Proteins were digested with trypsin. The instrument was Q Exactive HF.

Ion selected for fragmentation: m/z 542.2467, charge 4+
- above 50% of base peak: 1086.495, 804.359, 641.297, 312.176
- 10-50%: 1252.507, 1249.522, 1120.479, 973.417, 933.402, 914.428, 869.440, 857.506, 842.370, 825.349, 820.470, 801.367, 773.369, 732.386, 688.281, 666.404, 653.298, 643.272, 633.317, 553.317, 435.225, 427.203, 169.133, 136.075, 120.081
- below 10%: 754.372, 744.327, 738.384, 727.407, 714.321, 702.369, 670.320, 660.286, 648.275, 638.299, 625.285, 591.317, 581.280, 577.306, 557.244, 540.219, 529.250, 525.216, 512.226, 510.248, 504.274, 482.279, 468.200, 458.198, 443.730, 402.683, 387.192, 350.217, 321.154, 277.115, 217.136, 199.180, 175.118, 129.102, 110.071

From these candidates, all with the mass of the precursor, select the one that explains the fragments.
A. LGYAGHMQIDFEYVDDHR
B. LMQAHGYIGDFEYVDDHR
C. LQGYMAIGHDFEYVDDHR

It is B, LMQAHGYIGDFEYVDDHR. The b and y ions that match come to 9 for A, 13 for B and 9 for C.

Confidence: confident
Ion assignments: 175.12 is y1, 312.18 is y2, 427.20 is y3, 641.30 is y5, 321.15 is y5²⁺, 804.36 is y6, 402.68 is y6²⁺, 933.40 is y7, 1252.51 is y10, 581.28 is b5, 638.30 is b6, 801.37 is b7, 1086.50 is b10, 458.20 is y7-H2O²⁺, 217.14 is a2, 773.37 is a7, 277.12 is internal FE, 468.20 is internal MQAH, 110.07 is H immonium, 120.08 is F immonium, 136.08 is Y immonium